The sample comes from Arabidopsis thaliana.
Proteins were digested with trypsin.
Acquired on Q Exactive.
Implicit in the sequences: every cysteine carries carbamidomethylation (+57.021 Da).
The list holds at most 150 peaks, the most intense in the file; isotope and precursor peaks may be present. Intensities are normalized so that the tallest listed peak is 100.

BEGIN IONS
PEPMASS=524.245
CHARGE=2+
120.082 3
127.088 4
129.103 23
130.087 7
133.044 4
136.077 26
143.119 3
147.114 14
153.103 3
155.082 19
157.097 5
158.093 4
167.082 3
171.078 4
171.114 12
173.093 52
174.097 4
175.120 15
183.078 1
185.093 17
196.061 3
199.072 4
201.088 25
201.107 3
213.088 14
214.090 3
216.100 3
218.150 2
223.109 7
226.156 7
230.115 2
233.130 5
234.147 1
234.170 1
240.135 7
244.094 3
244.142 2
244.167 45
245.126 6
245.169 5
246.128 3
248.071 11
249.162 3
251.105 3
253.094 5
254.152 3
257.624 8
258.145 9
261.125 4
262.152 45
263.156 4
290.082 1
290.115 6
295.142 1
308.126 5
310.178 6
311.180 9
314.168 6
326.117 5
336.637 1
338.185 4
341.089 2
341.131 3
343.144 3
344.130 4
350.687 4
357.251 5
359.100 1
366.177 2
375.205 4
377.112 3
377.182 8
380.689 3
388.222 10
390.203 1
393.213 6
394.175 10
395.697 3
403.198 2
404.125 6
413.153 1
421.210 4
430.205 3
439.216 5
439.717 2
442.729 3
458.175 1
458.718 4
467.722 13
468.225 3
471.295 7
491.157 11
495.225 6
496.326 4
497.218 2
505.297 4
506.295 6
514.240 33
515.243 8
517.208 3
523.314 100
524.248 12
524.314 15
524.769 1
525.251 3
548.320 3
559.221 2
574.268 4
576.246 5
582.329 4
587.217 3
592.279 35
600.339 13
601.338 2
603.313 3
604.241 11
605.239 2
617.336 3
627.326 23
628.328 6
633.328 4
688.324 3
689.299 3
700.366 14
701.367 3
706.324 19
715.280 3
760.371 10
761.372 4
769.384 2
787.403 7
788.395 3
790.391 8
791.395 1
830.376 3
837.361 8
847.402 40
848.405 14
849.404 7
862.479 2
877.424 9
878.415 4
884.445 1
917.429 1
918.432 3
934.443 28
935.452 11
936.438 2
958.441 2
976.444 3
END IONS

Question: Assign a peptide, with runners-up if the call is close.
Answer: AESCENLPK [very high]

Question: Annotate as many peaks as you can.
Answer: {"147.114": "y1", "244.167": "y2", "357.251": "y3", "471.295": "y4", "600.339": "y5", "760.371": "y6", "380.689": "y6++", "847.402": "y7", "976.444": "y8", "201.088": "b2", "129.103": "y1-H2O", "130.087": "y1-NH3", "226.156": "y2-H2O", "582.329": "y5-H2O", "830.376": "y7-NH3", "958.441": "y8-H2O", "183.078": "b2-H2O", "173.093": "a2", "524.248": "prec++", "377.112": "int. ESC", "404.125": "int. CEN", "491.157": "int. SCEN", "517.208": "int. CENL", "133.044": "imm C(cam)", "174.097": "a2 iso1", "245.169": "y2 iso1", "601.338": "y5 iso1", "761.372": "y6 iso1", "848.405": "y7 iso1", "849.404": "y7 iso2"}

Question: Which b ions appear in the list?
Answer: b2.

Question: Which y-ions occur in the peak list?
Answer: y1, y2, y3, y4, y5, y6, y7 and y8.

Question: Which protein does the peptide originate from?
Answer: Leucine--tRNA ligase, cytoplasmic (At1g09620, F4I116), residues 33 to 41; number of other genes with the same peptide: 4.